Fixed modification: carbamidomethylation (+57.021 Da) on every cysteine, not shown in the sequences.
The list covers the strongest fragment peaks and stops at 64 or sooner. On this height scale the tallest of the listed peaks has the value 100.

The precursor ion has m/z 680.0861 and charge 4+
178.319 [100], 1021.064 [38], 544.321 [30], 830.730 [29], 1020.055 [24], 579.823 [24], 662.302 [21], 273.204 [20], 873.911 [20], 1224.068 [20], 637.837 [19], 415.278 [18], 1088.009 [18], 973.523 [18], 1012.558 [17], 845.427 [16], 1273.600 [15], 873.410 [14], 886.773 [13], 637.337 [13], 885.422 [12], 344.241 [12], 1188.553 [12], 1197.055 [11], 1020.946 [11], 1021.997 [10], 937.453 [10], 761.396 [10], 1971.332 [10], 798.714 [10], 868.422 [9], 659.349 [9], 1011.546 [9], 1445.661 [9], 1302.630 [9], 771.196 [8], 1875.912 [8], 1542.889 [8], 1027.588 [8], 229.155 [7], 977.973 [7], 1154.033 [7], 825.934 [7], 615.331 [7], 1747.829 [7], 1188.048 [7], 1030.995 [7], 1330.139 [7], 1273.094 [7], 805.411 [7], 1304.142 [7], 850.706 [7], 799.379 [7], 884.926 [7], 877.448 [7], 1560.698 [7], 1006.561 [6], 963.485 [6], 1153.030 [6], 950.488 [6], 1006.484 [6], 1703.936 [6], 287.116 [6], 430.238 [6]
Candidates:
1. RVAAEDWKKGDTFSCMVGHEALPL: 99%
Bonds covered: 16 of 23
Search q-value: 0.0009
Organism: Homo sapiens
Residues whose order the peaks leave open: K9-G10, T12-F13, S14-C15, M16-E20
Assignments:
229.155,y_2+
950.488,z_9+
1445.661,z_13+
1560.698,z_14+
873.410,z_16++
937.453,z_17++
1088.009,z_19++
1188.048,z_21++
1273.094,z_23++
1153.030,b_20++
1188.553,b_21++
273.204,c_2+
344.241,c_3+
415.278,c_4+
544.321,c_5+
659.349,c_6+
845.427,c_7+
973.523,c_8+
579.823,c_10++
637.337,c_11++
761.396,c_13++
884.926,c_15++
1197.055,c_21++
868.422,c_23+++
637.837,c_11++ isotope
873.911,z_16++ isotope
885.422,c_15++ isotope
1273.600,z_23++ isotope

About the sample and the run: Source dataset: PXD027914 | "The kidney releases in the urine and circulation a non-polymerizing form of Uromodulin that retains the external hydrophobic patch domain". Sample origin: Homo sapiens. The sample: method: Orbitrap Fusion Lumos, chymotrypsin digest, EThcD. Cleavage enzyme: chymotrypsin. MS/MS fragmentation: EThcD.